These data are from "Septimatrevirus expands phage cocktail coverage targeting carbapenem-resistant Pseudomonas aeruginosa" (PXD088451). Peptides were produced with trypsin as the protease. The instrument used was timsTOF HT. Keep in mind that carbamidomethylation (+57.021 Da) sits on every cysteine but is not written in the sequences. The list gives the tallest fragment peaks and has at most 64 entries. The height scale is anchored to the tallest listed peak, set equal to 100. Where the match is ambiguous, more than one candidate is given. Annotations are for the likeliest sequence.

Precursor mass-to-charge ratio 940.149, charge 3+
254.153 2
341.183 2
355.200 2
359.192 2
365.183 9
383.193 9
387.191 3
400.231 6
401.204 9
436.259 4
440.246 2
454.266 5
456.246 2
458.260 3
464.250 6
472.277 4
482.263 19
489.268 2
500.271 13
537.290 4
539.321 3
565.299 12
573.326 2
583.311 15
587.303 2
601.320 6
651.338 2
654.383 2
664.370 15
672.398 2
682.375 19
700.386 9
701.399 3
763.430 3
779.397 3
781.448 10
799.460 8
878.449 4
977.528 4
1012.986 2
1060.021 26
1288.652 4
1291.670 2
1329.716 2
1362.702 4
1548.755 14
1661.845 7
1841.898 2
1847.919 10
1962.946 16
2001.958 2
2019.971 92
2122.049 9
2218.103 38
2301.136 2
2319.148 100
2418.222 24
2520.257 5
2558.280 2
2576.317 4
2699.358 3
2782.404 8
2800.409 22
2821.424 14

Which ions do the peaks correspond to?
400.231 y4, 537.290 y5 +H, 651.338 y6 +N, 779.397 y7 +Q, 977.528 y9 +VV, 489.268 y9 2+, 1362.702 y13, 1548.755 y15 +GE, 1661.845 y16 +L, 1847.919 y17 +W, 1962.946 y18 +D, 2019.971 y19 +G, 1060.021 y20 2+ +V, 2218.103 y21 +V, 2319.148 y22 +T, 2418.222 y23 +V, 2576.317 y25 +GT, 1288.652 y25 2+, 401.204 b4, 500.271 b5 +V, 601.320 b6 +T, 700.386 b7 +V, 799.460 b8 +V, 1841.898 b18, 2001.958 y19-H2O, 2301.136 y22-H2O, 2558.280 y25-H2O, 383.193 b4-H2O, 482.263 b5-H2O, 583.311 b6-H2O, 682.375 b7-H2O, 781.448 b8-H2O, 472.277 a5, 573.326 a6, 672.398 a7, 359.192 GTVT internal

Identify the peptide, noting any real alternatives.
ELGTVTVVGDWLGEADQAVVQNHPGAR
Assignment confidence: very strong, 99%

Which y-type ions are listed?
y4, y5, y6, y7, y9, y13, y15, y16, y17, y18, y19, y20, y21, y22, y23 and y25.

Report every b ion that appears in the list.
b4, b5, b6, b7, b8 and b18.

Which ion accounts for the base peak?
Peak at m/z 2319.148, assigned y22: the last 22 residues (TVVGDWLGEADQAVVQNHPGAR), charge 1+.